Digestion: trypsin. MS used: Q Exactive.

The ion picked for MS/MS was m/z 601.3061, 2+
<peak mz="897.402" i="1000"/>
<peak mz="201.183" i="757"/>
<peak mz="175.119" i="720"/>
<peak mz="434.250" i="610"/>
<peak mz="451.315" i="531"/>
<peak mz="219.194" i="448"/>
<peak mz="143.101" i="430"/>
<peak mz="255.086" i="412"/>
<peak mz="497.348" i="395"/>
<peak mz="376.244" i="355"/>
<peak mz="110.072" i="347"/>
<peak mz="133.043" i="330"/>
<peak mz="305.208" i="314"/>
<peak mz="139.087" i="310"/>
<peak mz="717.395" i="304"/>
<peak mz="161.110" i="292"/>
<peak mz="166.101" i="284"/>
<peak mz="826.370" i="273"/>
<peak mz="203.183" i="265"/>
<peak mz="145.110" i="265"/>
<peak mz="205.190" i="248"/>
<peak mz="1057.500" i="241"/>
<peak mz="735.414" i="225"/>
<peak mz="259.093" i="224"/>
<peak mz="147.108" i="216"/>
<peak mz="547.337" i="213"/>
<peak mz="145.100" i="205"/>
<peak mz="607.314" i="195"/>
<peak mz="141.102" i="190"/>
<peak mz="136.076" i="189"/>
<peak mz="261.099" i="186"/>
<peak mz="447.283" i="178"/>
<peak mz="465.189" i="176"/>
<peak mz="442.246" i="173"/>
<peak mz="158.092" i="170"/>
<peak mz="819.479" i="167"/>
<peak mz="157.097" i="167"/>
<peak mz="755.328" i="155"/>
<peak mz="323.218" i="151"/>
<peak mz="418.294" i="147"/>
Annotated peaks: 175.119 y1, 755.328 y5, 826.370 y6, 376.244 b1, 447.283 b2, 607.314 b3, 158.092 y1-NH3, 465.189 y3-NH3, 133.043 imm C(cam), 305.208 tag ion
Proposed peptide: [+304.2054]-AAC[+57.0215]LC[+57.0215]FR
Reliability: 98%
Elemental formula: C44[13C]7H84N15[15N]O13S2 | Error: -6.1 ppm | Neutral mass: 1200.598 Da | Residues the ladder does not order: L4-F6